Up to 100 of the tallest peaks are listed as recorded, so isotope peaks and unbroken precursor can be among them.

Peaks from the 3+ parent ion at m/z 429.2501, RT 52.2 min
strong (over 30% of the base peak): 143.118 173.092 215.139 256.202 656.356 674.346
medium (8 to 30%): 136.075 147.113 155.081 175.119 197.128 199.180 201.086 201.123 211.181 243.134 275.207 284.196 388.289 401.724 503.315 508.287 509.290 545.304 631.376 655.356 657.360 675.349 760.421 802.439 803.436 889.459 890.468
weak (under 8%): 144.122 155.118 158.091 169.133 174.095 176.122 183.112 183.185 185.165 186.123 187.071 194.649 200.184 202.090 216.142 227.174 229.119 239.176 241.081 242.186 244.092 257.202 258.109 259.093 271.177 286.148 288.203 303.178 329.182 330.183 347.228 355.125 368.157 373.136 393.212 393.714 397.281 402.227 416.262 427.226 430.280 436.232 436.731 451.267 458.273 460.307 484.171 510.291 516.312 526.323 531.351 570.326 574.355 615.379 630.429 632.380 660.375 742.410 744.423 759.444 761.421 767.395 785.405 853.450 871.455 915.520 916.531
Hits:
1) (+57.02)-LLIEEGADIKK, probability 0.85
Modified residues: carbamidomethylation on the N-terminus
Elemental formula: C57H100N14O19
Calculated monoisotopic mass: 1284.7289 Da
Precursor mass error: -0.3 ppm
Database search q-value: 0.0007
Protein match: Succinate--CoA ligase [ADP-forming] subunit beta (sucC, Q1LR71)
Location: 96-106
Protein's organism: Cupriavidus metallidurans
Explained peaks: 143.12 = a1 | 256.20 = a2 | 889.46 = y8 | 284.20 = b2 | 760.42 = y7 | 275.21 = y2 | 147.11 = y1 | 655.36 = b5 | 631.38 = y6 | 890.47 = y8 isotope | 388.29 = y3 | 503.32 = y4 | 436.23 = y8-H2O++ | 257.20 = a2 isotope | 871.46 = y8-H2O | 570.33 = b10++ | 761.42 = y7 isotope | 144.12 = a1 isotope | 742.41 = y7-H2O | 258.11 = int. EGA | 244.09 = int. GAD | 373.14 = int. EGAD | 397.28 = b3 | 436.73 = y8-H2O++ isotope | 632.38 = y6 isotope | 194.65 = y3++ | 574.36 = y5 | 526.32 = b4

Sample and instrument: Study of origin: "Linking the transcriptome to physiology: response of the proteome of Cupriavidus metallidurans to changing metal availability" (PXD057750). The biological source of the sample is Cupriavidus metallidurans CH34. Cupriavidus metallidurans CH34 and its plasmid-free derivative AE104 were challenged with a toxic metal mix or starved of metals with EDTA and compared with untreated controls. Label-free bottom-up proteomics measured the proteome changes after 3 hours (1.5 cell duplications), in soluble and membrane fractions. Sample details: medium: Tris-buffered mineral salt medium with sodium gluconate. Proteolytic enzyme: trypsin. Fragmentation: HCD; instrument: Orbitrap Exploris 480.